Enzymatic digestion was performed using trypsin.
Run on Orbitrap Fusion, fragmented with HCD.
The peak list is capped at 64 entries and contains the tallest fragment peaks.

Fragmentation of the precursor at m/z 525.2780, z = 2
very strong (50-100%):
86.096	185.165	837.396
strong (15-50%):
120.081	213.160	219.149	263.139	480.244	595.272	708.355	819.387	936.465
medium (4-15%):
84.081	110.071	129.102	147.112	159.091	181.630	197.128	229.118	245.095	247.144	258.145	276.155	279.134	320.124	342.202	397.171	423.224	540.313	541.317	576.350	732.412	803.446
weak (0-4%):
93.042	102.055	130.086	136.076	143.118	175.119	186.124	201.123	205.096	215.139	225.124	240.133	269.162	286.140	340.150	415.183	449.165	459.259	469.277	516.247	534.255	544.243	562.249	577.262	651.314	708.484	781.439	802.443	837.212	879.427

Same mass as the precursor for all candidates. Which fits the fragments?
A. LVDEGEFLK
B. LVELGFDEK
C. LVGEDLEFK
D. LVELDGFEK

D

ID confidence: very high
Ions assigned:
* 147.11 = y1
* 276.16 = y2
* 423.22 = y3
* 480.24 = y4
* 595.27 = y5
* 708.36 = y6
* 837.40 = y7
* 936.47 = y8
* 213.16 = b2
* 342.20 = b3
* 129.10 = y1-H2O
* 130.09 = y1-NH3
* 258.15 = y2-H2O
* 577.26 = y5-H2O
* 819.39 = y7-H2O
* 185.17 = a2
* 201.12 = internal VE-CO
* 205.10 = internal GF
* 229.12 = internal VE
* 286.14 = internal LDG
* 320.12 = internal DGF
* 415.18 = internal ELDG
* 449.17 = internal DGFE
* 84.08 = immonium K-NH3
* 86.10 = immonium L/I
* 102.06 = immonium E
* 120.08 = immonium F